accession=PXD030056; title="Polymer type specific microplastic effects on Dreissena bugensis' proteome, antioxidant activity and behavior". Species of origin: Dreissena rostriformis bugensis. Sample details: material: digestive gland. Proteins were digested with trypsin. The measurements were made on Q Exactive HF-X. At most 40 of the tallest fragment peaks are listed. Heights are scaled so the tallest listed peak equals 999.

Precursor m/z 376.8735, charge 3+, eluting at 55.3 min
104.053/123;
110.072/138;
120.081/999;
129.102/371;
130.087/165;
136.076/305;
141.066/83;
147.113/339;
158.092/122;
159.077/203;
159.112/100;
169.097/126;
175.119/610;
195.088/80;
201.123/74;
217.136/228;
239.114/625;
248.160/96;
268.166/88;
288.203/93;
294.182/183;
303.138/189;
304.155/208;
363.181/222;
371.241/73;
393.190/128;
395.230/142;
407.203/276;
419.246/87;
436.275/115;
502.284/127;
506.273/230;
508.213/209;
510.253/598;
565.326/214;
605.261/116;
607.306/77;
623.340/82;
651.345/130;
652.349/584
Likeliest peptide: THPAVIDTFK, probability 99%
Modifications: none
Intensity explained: 49%
Bonds covered: 7 of 9
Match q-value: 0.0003
Protein match: Electron transfer flavoprotein-ubiquinone oxidoreductase (DPMN_116365, A0A9D4KPP5)
Order not shown by the fragments: T1-H2, P3-A4
Peak labels: 110.072: imm. H; 120.081: imm. F; 129.102: y1-H2O; 130.087: y1-NH3; 147.113: y1; 169.097: PA internal; 239.114: b2; 268.166: PAV internal; 294.182: y2; 395.230: y3; 407.203: b4; 506.273: b5; 510.253: y4; 623.340: y5